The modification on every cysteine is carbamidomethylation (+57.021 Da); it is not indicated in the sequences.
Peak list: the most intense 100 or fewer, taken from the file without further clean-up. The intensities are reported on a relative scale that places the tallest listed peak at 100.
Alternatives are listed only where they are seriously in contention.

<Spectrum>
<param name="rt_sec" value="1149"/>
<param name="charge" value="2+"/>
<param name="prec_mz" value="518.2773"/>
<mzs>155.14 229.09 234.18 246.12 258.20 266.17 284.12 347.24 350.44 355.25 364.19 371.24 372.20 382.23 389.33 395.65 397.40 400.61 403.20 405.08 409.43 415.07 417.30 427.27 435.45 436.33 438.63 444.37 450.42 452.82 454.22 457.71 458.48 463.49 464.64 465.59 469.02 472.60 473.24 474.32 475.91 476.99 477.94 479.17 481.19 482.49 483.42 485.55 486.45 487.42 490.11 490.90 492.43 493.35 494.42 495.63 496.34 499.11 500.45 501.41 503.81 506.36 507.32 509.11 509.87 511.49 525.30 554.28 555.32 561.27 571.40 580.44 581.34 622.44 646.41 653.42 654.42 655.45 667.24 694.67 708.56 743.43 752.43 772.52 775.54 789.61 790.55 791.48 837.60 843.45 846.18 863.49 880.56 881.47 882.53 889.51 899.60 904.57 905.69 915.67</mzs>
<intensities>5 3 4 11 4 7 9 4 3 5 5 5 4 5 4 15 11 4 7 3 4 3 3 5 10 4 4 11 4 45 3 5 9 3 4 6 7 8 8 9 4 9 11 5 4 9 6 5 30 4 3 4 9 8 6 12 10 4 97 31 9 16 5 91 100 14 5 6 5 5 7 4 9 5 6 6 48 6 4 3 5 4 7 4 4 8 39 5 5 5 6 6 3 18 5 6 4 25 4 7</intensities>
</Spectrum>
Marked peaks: 155.14 y(1), 229.09 b(2)-NH3, 246.12 b(2), 266.17 y(2)-H2O, 284.12 y(2), 364.19 b(3)-H2O, 382.23 b(3), 397.40 y(3), 452.82 y(7)^2+, 509.11 parent-H2O^2+, 525.30 y(4), 654.42 y(5), 655.45 y(5) M+1, 752.43 b(6), 772.52 y(6)-H2O, 790.55 y(6), 791.48 y(6) M+1, 863.49 b(7)-H2O, 881.47 b(7), 882.53 b(7) M+1, 904.57 y(7), 905.69 y(7) M+1
Putative peptide: MNK(+8.01)EQLEK(+8.01) - confident, 99%
Mods: a heavy SILAC label on K3 and a heavy SILAC label on K8; Elemental formula: C30[13C]12H74N8[15N]4O15S; Error: -0.1 ppm; Share of listed intensity explained: 34%; Species: Staphylococcus aureus

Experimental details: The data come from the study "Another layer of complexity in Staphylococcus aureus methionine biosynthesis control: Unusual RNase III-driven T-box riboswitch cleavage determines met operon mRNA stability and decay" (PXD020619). Material from Staphylococcus aureus subsp. aureus str. Newman was analysed. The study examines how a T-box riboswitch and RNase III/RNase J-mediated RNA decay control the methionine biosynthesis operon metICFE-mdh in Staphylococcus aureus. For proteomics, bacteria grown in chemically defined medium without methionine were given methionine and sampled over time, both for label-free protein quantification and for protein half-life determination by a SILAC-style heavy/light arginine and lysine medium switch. Digested with trypsin. The technique used to fragment the peptides was CID. Fragments were measured at unit resolution, so match them within 0.5 m/z.